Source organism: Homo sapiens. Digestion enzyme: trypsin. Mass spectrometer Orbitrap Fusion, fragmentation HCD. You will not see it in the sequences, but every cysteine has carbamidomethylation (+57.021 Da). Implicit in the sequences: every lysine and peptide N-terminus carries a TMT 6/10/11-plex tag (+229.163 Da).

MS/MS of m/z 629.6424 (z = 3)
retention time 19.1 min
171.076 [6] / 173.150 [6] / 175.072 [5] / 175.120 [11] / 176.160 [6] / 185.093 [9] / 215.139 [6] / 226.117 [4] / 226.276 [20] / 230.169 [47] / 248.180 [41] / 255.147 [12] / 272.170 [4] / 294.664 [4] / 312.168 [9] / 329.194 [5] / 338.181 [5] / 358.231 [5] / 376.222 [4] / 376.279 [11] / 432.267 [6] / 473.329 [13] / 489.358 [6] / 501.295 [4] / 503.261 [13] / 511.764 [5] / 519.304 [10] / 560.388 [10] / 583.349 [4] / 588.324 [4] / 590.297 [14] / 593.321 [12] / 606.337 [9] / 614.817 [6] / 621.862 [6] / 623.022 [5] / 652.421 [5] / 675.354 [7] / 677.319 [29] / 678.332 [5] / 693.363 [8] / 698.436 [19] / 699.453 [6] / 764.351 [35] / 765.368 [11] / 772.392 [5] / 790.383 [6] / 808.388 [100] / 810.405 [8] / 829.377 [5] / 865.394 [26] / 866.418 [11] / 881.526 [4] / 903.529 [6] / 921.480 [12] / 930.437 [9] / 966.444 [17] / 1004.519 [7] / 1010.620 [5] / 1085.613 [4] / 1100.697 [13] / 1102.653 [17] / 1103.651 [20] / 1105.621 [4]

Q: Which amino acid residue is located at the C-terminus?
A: Arginine, written R.

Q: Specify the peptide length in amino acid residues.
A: 17 residues.

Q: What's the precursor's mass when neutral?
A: Mass (neutral) 1885.905 Da, computed as (m/z − 1.00728) × 3.

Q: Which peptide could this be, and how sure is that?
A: TTSSSDLTTSSSSSGPR
Est. probability: 99%
Other possibilities: none in contention

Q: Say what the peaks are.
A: y1 at 175.120, y2 at 272.170, y3 at 329.194, y5 at 503.261, y6 at 590.297, y7 at 677.319, y8 at 764.351, y9 at 865.394, y10 at 966.444, b2 at 432.267, b3 at 519.304, b4 at 606.337, b5 at 693.363, b6 at 808.388, b7 at 921.480, y2-NH3 at 255.147, y3-NH3 at 312.168, b3-H2O at 501.295, b4-H2O at 588.324, b5-H2O at 675.354, b6-H2O at 790.383, b8-H2O at 1004.519, internal SS at 175.072, internal LT at 215.139, intact tag at 230.169

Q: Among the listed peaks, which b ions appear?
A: b2, b3, b4, b5, b6 and b7.

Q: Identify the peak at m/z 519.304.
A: At m/z 519.304 the ion is b3, which denotes the first 3 residues (TTS), charge 1+.

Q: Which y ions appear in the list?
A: y1, y2, y3, y5, y6, y7, y8, y9 and y10.